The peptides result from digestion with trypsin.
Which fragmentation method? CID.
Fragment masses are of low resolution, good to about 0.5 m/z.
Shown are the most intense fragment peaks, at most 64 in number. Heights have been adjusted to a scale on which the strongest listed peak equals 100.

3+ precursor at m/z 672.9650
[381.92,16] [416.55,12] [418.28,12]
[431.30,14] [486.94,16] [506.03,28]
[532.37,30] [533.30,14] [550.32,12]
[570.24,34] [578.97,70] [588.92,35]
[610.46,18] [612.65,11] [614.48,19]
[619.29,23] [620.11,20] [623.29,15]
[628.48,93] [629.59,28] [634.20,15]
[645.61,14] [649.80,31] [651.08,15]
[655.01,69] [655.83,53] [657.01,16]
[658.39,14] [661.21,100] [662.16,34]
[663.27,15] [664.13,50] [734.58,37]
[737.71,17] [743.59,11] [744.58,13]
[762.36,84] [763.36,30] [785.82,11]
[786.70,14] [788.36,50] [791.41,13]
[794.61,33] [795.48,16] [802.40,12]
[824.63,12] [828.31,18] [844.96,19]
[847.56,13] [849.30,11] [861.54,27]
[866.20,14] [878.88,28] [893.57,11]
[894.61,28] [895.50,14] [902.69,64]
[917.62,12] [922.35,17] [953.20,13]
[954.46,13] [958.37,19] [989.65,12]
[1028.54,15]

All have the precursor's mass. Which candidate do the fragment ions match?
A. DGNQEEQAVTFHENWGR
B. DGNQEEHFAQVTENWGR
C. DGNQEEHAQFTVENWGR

B, peptide DGNQEEHFAQVTENWGR. The number of matched b and y ions is 8 for A, 16 for B and 12 for C.

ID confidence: firm, 99%
Fragment matches: {"y3": 418.28, "y4": 532.37, "y5": 661.21, "y6": 762.36, "y6(2+)": 381.92, "y7": 861.54, "y8": 989.65, "y12(2+)": 737.71, "y14(2+)": 866.20, "b9": 1028.54, "b10(2+)": 578.97, "b11(2+)": 628.48, "b13(2+)": 743.59, "b15(2+)": 893.57, "y4 13C": 533.30, "y5 13C": 662.16, "y6 13C": 763.36}